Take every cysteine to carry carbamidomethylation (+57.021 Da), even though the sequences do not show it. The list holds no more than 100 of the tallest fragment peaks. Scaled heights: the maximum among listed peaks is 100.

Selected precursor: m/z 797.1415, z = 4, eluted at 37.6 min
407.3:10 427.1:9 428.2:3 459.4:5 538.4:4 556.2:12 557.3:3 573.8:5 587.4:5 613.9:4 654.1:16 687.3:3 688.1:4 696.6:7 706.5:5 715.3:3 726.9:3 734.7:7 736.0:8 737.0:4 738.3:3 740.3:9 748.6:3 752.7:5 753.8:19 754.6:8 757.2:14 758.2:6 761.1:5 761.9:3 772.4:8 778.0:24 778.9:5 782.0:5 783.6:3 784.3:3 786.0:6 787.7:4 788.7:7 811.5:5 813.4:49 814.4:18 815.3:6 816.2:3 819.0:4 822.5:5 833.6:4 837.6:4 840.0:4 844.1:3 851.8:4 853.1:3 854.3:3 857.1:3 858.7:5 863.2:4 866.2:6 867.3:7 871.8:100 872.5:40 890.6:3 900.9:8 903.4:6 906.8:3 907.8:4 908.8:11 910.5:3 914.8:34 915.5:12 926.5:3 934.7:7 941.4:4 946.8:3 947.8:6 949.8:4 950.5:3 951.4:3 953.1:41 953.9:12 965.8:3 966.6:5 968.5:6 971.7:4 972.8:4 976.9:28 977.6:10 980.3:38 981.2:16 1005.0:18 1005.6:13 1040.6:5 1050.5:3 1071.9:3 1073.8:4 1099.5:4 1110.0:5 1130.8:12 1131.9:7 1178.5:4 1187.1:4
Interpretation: unidentified

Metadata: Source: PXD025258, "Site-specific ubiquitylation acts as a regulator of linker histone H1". Sample conditions: method: intact protein mass, micrOTOF II ESI-TOF. Protease for the digest: trypsin. MS/MS fragmentation: CID. Low-resolution MS/MS; allow 0.5 m/z on fragment masses.